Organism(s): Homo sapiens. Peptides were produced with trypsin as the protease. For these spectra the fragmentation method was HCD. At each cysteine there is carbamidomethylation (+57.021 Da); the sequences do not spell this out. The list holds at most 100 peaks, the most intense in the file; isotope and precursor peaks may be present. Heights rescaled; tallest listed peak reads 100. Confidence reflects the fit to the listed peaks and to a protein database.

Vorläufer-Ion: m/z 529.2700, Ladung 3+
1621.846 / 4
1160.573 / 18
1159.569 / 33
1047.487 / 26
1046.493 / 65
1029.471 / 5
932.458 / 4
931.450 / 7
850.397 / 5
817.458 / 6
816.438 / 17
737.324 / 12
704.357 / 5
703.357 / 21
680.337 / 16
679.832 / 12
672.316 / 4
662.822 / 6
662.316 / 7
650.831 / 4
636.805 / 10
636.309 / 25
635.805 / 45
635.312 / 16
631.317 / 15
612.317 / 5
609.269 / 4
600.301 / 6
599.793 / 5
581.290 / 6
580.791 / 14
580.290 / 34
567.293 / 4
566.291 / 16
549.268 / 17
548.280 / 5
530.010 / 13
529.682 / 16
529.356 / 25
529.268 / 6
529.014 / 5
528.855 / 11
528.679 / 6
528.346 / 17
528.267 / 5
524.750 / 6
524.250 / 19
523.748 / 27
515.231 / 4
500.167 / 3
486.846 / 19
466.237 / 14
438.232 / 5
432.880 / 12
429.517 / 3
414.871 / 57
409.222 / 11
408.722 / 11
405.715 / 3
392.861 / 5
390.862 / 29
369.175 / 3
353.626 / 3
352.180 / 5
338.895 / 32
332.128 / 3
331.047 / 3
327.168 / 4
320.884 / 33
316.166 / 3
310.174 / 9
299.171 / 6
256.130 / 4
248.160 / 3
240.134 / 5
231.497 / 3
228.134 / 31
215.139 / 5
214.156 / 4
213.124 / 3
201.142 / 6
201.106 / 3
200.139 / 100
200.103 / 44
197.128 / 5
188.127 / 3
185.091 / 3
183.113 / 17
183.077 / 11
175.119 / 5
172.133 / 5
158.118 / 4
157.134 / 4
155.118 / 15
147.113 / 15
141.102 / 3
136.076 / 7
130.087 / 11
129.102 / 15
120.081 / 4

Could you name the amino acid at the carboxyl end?
Lysine (K)

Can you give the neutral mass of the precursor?
1584.788 Da = 3 × (m/z − 1.00728).

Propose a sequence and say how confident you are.
NLAQLN[+0.9840]DIHQQYK [99%]

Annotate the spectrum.
147.113 [y1 +K]; 310.174 [y2 +Y]; 438.232 [y3 +Q]; 566.291 [y4 +Q]; 703.357 [y5 +H]; 352.180 [y5++]; 816.438 [y6 +I]; 408.722 [y6++]; 931.450 [y7 +D]; 466.237 [y7++]; 1046.493 [y8 +N[+0.9840]]; 523.748 [y8++]; 1159.569 [y9 +L]; 580.290 [y9++]; 679.832 [y11++ +AQ]; 228.134 [b2 +NL]; 299.171 [b3 +A]; 129.102 [y1-H2O]; 130.087 [y1-NH3]; 548.280 [y4-H2O]; 549.268 [y4-NH3]; 1029.471 [y8-NH3]; 515.231 [y8-NH3++]; 635.312 [y10-H2O++]; 635.805 [y10-NH3++]; 200.139 [a2]; 529.268 [p+++]; 200.103 [internal-AQ]; 136.076 [Imm-Y]; 201.106 [internal-AQ 13C]; 201.142 [a2 13C]; 409.222 [y6++ 13C]; 524.250 [y8++ 13C]; 524.750 [y8++ 13C2]; 567.293 [y4 13C]; 580.791 [y9++ 13C]; 581.290 [y9++ 13C2]; 636.309 [y10-NH3++ 13C]; 636.805 [y10-NH3++ 13C2]; 680.337 [y11++ 13C]; 704.357 [y5 13C]; 932.458 [y7 13C]; 1047.487 [y8 13C]; 1160.573 [y9 13C]

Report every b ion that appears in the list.
b2 and b3.

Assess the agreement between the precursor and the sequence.
The expected m/z is 529.2705, making the error -0.9 ppm.

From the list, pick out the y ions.
y1, y2, y3, y4, y5, y6, y7, y8, y9 and y11.

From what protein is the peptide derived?
Coiled-coil domain-containing protein 134 (CCDC134, Q9H6E4), residues 52 to 64.